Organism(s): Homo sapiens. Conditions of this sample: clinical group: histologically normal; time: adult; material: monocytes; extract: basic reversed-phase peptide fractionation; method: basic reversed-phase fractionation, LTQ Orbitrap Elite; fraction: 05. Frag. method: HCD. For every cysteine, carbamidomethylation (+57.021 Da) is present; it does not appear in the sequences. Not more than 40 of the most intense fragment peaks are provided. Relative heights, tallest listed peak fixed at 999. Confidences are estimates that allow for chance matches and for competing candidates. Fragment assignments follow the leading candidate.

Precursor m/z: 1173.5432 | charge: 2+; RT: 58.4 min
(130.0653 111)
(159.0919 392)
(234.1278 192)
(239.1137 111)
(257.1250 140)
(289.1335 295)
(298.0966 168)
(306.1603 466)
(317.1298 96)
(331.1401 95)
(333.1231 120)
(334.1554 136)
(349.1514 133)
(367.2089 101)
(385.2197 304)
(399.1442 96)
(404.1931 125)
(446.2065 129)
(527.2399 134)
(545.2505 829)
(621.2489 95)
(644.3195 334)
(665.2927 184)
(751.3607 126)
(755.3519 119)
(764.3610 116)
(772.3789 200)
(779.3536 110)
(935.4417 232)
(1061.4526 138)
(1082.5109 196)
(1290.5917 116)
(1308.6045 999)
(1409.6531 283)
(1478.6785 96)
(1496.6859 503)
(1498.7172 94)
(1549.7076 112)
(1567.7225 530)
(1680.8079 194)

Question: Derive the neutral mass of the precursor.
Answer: With 1.00728 as the proton mass, (m/z − 1.00728) × 2 = 2345.072 Da.

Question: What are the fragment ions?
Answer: 385.2197 y3; 545.2505 y4; 644.3195 y5; 772.3789 y6; 935.4417 y7; 1082.5109 y8; 1308.6045 y10; 1409.6531 y11; 1496.6859 y12; 1567.7225 y13; 1680.8079 y14; 334.1554 b2; 779.3536 b7; 367.2089 y3-H2O; 527.2399 y4-H2O; 755.3519 y6-NH3; 1290.5917 y10-H2O; 1478.6785 y12-H2O; 1549.7076 y13-H2O; 306.1603 a2; 751.3607 a7; 239.1137 int. HT; 298.0966 int. CH; 333.1231 int. GGSM; 349.1514 int. FGGS; 399.1442 int. CHT; 665.2927 int. PEFYQ; 764.3610 int. PEFYQV; 159.0919 immonium W

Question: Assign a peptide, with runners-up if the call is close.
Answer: WFGGSMLASTPEFYQVCHTK - 99%

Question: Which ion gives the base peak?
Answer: The annotation at m/z 1308.6045 is y10, which stands for the last 10 residues (PEFYQVCHTK), charge 1+.